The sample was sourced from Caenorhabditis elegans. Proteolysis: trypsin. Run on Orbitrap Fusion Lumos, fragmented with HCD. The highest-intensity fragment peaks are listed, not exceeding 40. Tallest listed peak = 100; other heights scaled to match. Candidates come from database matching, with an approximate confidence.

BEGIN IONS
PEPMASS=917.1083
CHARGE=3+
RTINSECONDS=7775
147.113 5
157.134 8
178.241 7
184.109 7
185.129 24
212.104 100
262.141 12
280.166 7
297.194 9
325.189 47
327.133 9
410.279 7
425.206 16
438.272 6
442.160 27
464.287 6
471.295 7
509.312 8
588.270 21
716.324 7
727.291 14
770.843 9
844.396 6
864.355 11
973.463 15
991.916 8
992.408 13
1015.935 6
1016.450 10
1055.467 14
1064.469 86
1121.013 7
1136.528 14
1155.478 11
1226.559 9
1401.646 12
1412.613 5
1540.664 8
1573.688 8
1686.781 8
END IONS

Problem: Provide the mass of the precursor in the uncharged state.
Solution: The calculation (m/z − 1.00728) × 3 returns 2748.303 Da.

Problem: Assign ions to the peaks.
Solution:
m/z 147.11: y1
m/z 157.13: a2
m/z 184.11: internal PN-CO
m/z 185.13: b2
m/z 212.10: internal PN
m/z 262.14: y2
m/z 325.19: internal LPN
m/z 327.13: internal YY
m/z 425.21: y3
m/z 438.27: internal LPNI
m/z 442.16: internal YYD
m/z 509.31: b5
m/z 588.27: y4
m/z 716.32: y5
m/z 973.46: y8
m/z 1015.94: y18++
m/z 1055.47: y19-H2O++
m/z 1064.47: y19++
m/z 1121.01: y20++
m/z 1136.53: y9
m/z 1226.56: y22++
m/z 1401.65: y11
m/z 1573.69: y13
m/z 1686.78: y14

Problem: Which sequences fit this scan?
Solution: LALPNIPGGDDIGDHQYGSLQYYDK (almost certain, 99%)

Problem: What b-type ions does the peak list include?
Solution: b2 and b5.

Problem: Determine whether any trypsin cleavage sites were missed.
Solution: No, none.

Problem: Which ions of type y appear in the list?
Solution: y1, y2, y3, y4, y5, y8, y9, y11, y13, y14, y18, y19, y20 and y22.

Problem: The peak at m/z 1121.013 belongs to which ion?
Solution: The peak at m/z 1121.013 comes from y20++, that is, the last 20 residues (IPGGDDIGDHQYGSLQYYDK), charge 2+.